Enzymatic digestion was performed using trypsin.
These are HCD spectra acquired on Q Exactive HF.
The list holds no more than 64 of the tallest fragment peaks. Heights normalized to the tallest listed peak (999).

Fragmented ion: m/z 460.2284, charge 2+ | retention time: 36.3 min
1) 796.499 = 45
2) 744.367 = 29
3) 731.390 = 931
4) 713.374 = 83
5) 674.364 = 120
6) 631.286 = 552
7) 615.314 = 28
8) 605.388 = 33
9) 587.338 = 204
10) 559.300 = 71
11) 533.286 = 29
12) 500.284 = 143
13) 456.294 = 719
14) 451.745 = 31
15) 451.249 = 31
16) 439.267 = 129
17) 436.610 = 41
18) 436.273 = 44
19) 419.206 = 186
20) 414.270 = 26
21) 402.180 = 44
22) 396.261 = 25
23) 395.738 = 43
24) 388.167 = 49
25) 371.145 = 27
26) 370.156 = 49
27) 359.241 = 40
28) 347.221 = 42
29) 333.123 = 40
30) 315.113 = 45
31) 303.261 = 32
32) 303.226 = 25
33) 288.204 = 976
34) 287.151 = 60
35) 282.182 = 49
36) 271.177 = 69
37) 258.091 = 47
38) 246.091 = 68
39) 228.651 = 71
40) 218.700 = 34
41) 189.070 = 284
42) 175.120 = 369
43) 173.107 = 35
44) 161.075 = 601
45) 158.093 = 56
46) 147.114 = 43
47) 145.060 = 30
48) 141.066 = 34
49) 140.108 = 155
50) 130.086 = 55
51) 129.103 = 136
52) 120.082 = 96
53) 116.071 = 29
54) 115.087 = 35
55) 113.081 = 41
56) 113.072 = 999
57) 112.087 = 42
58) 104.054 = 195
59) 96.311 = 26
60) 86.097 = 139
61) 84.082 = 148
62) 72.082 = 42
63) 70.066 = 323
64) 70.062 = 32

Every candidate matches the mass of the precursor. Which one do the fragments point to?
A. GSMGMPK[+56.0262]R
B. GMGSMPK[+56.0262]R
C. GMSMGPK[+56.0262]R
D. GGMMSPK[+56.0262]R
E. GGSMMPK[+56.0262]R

B = GMGSMPK[+56.0262]R. Matched b and y ions per candidate: 6 for A, 9 for B, 5 for C, 5 for D and 5 for E.

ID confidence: probable
Ion assignments: 70.066 is immonium P, 104.054 is immonium M, 112.087 is immonium R-17, 145.060 is int(GS), 158.093 is y1-17, 161.075 is a2, 175.120 is y1, 189.070 is b2, 246.091 is b3, 282.182 is int(PK[+56.0262]), 315.113 is b4-18, 333.123 is b4, 359.241 is y2, 439.267 is y3-17, 456.294 is y3, 587.338 is y4, 674.364 is y5, 713.374 is y6-18, 731.390 is y6